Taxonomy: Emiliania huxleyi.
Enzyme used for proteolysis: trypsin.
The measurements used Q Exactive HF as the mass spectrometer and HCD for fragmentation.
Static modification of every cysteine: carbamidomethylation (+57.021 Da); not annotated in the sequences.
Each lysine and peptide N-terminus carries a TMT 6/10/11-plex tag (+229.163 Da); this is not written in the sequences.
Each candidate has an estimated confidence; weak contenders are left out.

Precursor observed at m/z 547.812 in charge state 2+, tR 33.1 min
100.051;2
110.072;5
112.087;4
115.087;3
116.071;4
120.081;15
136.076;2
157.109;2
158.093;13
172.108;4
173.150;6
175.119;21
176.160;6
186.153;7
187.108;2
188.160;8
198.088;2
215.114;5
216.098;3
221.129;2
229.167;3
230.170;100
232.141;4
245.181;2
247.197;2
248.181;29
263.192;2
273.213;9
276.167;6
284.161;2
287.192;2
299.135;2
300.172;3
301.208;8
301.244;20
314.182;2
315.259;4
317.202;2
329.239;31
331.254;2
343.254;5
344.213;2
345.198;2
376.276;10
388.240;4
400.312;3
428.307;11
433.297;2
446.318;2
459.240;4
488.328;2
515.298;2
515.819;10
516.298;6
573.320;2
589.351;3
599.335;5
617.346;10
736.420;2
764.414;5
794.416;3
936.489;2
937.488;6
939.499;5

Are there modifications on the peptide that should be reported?
No, none.

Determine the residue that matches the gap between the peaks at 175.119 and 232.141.
Observed 57.022, residue mass 57.021, matched to glycine (G).

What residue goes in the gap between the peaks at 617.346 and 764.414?
Difference 147.068, in line with phenylalanine (F) (residue mass 147.068).

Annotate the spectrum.
cleaved tag (230.170), y1 (175.119), imm F (120.081), y1-NH3 (158.093), b4 (617.346), a1 (273.213), b1 (301.208), b3 (516.298), y2-NH3 (215.114), b4-H2O (599.335), b5 (764.414), y2 (232.141), b2 (388.240), imm R-NH3 (112.087), y7 (794.416), a4 (589.351), a5 (736.420), y3-NH3 (314.182), y1-H2O (157.109)

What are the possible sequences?
ASQTFVGR - very high

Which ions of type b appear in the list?
b1, b2, b3, b4 and b5.